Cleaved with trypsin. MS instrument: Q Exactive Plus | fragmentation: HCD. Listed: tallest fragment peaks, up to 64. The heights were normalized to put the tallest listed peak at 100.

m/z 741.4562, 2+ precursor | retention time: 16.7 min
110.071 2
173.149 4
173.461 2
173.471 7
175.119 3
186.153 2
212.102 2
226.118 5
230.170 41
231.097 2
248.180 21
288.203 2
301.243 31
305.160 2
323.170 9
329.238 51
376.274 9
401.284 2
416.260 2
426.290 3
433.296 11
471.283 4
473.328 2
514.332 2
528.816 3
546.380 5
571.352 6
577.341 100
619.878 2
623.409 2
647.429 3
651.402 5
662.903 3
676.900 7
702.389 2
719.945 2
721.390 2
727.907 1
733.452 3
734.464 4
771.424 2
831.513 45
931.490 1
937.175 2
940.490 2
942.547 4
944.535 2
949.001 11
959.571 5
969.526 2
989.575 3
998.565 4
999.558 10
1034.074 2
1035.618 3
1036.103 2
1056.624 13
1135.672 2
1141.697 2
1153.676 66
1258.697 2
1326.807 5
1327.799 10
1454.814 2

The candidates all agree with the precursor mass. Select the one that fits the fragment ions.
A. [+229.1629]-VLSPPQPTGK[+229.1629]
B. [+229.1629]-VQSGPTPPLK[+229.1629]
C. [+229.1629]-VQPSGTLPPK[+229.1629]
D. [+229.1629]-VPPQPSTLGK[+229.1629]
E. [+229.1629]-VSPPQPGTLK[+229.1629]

(D)

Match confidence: secure, 99%
Interpreted peaks: 226.12 internal PQ | 230.17 cleaved tag | 301.24 a1 | 323.17 internal PPQ | 329.24 b1 | 376.27 y1 | 416.26 y6++ | 426.29 b2 | 433.30 y2 | 471.28 y7-H2O++ | 528.82 y8++ | 546.38 y3 | 577.34 y9++ | 623.41 a4 | 647.43 y4 | 651.40 b4 | 734.46 y5 | 831.51 y6 | 942.55 y7-NH3 | 959.57 y7 | 1056.62 y8 | 1135.67 y9-H2O | 1153.68 y9